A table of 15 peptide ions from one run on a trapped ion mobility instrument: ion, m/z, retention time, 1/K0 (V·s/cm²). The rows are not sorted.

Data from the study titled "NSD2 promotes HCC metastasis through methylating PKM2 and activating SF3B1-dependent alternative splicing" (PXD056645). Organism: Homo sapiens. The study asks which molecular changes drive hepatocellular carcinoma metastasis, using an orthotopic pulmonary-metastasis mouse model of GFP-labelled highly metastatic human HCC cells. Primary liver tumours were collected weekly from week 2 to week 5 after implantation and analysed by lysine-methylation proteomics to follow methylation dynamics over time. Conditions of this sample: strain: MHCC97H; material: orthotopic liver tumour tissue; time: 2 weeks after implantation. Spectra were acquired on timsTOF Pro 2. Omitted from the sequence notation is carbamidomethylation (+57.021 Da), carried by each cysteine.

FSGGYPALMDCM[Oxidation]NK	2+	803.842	33.4	1.026
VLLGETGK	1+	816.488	17.2	1.314
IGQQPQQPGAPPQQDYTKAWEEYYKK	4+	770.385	34.3	0.887
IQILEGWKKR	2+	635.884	28.1	0.974
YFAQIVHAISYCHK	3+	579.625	35.2	0.883
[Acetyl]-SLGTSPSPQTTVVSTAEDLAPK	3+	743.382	35.9	0.947
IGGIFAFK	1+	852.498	43.2	1.321
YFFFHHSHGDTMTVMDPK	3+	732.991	32.1	0.931
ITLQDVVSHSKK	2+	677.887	26.5	1.018
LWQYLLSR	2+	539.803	45.9	0.884
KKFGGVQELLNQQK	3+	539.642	26.2	0.779
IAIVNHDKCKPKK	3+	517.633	8.0	0.805
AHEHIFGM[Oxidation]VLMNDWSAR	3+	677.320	42.6	0.867
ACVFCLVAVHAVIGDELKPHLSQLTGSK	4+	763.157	52.1	0.957
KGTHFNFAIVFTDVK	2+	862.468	45.4	1.114